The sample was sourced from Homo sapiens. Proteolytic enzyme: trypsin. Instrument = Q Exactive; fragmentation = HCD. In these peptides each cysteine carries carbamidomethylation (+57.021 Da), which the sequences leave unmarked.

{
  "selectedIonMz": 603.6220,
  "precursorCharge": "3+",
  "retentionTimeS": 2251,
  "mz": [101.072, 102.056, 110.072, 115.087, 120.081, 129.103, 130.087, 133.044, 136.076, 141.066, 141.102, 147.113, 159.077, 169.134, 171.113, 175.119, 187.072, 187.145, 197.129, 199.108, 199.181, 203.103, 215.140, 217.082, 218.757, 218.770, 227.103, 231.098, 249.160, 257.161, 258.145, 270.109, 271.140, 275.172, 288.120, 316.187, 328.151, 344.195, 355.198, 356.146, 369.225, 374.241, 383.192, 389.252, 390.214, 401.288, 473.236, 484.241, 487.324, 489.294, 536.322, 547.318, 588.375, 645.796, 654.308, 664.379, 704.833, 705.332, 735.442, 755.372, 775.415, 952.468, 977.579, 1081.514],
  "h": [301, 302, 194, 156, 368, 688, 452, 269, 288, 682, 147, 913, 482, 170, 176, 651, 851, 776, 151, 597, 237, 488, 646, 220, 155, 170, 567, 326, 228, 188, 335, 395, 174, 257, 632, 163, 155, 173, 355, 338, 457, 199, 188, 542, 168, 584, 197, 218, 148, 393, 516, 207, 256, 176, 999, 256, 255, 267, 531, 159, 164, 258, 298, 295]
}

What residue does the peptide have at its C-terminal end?
The residue is lysine (K).

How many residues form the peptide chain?
Length: 14 residues.

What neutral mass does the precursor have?
Neutral mass: 1807.844 Da; formula: (m/z − 1.00728) × 3.

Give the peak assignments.
y1 147.113, y2 389.252, y3 536.322, y4 664.379, y6 952.468, y7 1081.514, y9++ 654.308, y10++ 704.833, b2 187.072, b3 288.120, y1-H2O 129.103, y1-NH3 130.087, y5-NH3 775.415, y9-NH3++ 645.796, b3-H2O 270.109, b4-H2O 383.192, b5-H2O 484.241, a2 159.077, int TLT 316.187, int TPE 328.151, int PEE 356.146, imm Q 101.072, imm E 102.056, imm F 120.081, imm C(cam) 133.044, y10++ iso1 705.332

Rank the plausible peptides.
ADTLTPEECQQFK[+114.0429]K
How sure: 99%

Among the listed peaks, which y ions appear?
y1, y2, y3, y4, y6, y7, y9 and y10.

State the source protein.
Septin-7 (SEPTIN7, Q16181), residues 196 to 209.

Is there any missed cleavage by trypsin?
No missed cleavages.

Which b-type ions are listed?
b2 and b3.